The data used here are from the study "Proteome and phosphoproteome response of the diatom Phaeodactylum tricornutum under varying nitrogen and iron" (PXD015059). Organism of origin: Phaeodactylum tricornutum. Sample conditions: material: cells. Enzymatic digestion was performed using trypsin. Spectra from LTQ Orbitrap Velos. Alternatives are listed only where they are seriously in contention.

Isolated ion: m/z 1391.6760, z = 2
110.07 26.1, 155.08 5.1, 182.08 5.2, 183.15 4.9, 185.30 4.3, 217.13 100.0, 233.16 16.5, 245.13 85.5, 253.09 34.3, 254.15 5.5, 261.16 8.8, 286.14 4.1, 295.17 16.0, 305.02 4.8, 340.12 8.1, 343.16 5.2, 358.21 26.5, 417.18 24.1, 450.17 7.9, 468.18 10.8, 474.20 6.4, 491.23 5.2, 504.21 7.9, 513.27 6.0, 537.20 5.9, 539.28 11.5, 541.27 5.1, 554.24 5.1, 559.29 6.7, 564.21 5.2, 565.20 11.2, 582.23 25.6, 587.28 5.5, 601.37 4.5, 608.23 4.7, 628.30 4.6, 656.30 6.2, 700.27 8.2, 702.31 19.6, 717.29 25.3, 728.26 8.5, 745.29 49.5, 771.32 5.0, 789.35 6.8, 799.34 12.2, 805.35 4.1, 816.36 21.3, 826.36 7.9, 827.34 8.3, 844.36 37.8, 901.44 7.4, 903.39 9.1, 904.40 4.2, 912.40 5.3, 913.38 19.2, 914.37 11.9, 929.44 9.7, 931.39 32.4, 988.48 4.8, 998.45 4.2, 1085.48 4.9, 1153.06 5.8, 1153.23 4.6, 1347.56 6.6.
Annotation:
mz,ion
182.08,y1 +Y
295.17,y2 +L
539.28,y4 +PF
253.09,b2 +HD
340.12,b3 +S
468.18,b4 +Q
582.23,b5 +N
745.29,b6 +Y
844.36,b7 +V
931.39,b8 +S
1085.48,b10 +PG
1347.56,b12 +FD
450.17,b4-H2O
564.21,b5-H2O
565.20,b5-NH3
728.26,b6-NH3
827.34,b7-NH3
913.38,b8-H2O
914.37,b8-NH3
717.29,a6
816.36,a7
286.14,internal-DGL
343.16,internal-LDN
358.21,internal-LPF
417.18,internal-PGFD
474.20,internal-PGFDG
587.28,internal-PGFDGL
110.07,imm H
Peptide call: HDSQNYVSPGFDGLDNLITGLPFLY
Reliability: firm, 99%
Other possibilities: none in contention
Mods: none
Monoisotopic mass: 2781.3286 Da
Precursor mass error: +3.2 ppm
Backbone bonds with an ion: 12 of 24
Taxon: Phaeodactylum tricornutum
Precursor neutral mass: 2781.337 Da